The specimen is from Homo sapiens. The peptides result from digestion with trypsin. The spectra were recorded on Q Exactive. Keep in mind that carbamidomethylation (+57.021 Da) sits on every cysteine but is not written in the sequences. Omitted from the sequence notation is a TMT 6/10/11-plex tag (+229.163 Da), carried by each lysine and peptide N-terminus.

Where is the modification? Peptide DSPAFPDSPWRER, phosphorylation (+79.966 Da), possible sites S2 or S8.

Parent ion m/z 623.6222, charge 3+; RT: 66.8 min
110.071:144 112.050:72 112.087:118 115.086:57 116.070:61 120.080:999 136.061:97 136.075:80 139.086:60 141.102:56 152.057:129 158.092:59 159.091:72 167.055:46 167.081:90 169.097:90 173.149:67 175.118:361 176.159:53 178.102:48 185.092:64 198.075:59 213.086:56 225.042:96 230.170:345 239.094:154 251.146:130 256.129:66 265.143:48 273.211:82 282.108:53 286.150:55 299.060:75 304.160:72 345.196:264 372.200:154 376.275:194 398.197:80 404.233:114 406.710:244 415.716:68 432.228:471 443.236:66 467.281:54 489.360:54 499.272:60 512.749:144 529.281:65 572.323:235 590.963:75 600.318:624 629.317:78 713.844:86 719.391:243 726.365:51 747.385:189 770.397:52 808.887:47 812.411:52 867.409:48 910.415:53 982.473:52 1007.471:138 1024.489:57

The site is S8: DSPAFPDS(+79.97)PWRER. ion(s): b2 at 432.228, b4 at 600.318 and b5 at 747.385 | fits: S8 | does not fit: S2.

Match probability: 0.99
Peak annotations: 112.087 is imm. R-NH3 | 120.080 is imm. F | 141.102 is int PA-CO | 158.092 is y1-NH3 | 159.091 is imm. W | 167.081 is int SP-H2O | 169.097 is int PA | 175.118 is y1 | 185.092 is int SP | 213.086 is int PD | 230.170 is cleaved tag | 256.129 is int SPA | 286.150 is y2-H2O | 304.160 is y2 | 345.196 is b1 | 372.200 is y5++ | 404.233 is a2 | 406.710 is y6-H3PO4++ | 432.228 is b2 | 443.236 is y3-NH3 | 512.749 is y8-H3PO4++ | 529.281 is b3 | 572.323 is a4 | 590.963 is precursor-H3PO4+++ | 600.318 is b4 | 629.317 is y4-NH3 | 713.844 is y12-H3PO4++ | 719.391 is a5 | 726.365 is y5-NH3 | 747.385 is b5 | 812.411 is y6-H3PO4 | 1024.489 is y8-H3PO4